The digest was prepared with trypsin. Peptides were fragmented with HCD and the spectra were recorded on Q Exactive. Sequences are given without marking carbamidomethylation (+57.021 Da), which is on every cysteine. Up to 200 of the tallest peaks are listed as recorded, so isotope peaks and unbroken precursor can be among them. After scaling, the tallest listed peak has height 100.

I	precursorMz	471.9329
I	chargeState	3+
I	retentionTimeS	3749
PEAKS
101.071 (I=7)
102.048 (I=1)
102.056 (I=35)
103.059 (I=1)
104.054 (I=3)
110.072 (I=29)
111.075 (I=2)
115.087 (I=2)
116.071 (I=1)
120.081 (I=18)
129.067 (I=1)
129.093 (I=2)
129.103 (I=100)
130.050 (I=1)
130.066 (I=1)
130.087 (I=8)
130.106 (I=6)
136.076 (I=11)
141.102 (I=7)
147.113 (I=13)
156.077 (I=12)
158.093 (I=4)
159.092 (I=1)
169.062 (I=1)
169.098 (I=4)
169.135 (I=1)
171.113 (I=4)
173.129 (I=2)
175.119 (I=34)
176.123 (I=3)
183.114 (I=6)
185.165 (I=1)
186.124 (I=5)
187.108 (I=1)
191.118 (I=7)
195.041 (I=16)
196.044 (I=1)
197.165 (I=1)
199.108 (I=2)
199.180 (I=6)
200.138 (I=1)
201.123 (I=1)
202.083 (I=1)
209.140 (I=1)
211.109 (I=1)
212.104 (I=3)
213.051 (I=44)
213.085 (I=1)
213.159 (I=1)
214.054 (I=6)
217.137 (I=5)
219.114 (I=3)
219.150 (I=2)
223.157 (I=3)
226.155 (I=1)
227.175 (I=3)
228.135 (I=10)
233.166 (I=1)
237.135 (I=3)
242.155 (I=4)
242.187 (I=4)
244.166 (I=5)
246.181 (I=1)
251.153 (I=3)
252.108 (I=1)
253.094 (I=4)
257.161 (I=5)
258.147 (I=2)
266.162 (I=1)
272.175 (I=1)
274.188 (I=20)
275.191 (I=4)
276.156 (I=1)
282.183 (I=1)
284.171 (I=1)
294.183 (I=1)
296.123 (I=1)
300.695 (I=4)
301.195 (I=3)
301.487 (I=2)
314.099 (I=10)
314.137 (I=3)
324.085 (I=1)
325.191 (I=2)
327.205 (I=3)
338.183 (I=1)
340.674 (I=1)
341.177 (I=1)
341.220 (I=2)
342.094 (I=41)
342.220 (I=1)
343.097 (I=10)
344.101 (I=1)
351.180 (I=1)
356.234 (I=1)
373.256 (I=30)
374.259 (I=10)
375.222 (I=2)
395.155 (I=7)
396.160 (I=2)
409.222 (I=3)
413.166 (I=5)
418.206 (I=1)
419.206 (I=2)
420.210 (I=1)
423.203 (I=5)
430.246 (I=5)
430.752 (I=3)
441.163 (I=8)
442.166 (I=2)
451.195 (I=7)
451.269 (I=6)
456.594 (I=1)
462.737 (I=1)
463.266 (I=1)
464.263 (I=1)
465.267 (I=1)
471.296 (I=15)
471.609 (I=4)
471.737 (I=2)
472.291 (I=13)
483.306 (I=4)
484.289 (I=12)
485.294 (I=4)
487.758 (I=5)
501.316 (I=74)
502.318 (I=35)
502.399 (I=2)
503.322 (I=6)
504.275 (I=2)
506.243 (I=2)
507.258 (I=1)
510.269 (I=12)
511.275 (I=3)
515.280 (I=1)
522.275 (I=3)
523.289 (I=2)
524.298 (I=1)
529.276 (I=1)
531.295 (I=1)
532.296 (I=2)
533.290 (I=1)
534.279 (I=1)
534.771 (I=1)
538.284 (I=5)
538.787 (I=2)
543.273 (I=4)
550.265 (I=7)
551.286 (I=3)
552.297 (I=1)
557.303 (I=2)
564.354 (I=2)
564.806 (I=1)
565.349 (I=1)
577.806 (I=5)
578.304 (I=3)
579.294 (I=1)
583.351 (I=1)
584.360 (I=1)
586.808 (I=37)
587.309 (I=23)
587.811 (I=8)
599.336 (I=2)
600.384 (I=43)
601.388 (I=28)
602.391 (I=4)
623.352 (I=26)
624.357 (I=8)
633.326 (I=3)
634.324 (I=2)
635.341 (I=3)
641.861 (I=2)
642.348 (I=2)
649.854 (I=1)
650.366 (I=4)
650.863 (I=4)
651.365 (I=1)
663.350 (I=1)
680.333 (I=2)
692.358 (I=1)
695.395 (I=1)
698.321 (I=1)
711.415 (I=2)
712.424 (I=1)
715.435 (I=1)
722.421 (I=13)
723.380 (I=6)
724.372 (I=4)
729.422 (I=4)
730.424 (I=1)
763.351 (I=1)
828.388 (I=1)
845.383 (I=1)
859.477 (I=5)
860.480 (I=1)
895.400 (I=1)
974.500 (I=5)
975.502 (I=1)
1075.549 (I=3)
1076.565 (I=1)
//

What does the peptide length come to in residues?
Its length is 12 residues.

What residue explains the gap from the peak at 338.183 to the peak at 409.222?
The residue mass of alanine (A) is 71.037, which matches the gap of 71.039.

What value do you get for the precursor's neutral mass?
Multiplying (m/z − 1.00728) by 3 gives a neutral mass of 1412.777 Da.

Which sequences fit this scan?
IKPTDHVITAYR
Confidence: 0.99

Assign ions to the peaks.
175.119 → y1
338.183 → y2
409.222 → y3
510.269 → y4
623.352 → y5
722.421 → y6
859.477 → y7
430.246 → y7 2+
974.500 → y8
487.758 → y8 2+
1075.549 → y9
538.284 → y9 2+
586.808 → y10 2+
650.863 → y11 2+
242.187 → b2
158.093 → y1-NH3
529.276 → y9-H2O 2+
577.806 → y10-H2O 2+
641.861 → y11-H2O 2+
642.348 → y11-NH3 2+
296.123 → int(PTD-H2O)
314.137 → int(PTD)
327.205 → int(KPT)
451.195 → int(PTDH)
451.269 → int(HVIT)
550.265 → int(PTDHV)
663.350 → int(PTDHVI)
110.072 → imm. H
136.076 → imm. Y
111.075 → imm. H iso1
176.123 → y1 iso1
511.275 → y4 iso1
538.787 → y9 2+ iso1
578.304 → y10-H2O 2+ iso1
587.309 → y10 2+ iso1
587.811 → y10 2+ iso2
624.357 → y5 iso1
651.365 → y11 2+ iso1
860.480 → y7 iso1
975.502 → y8 iso1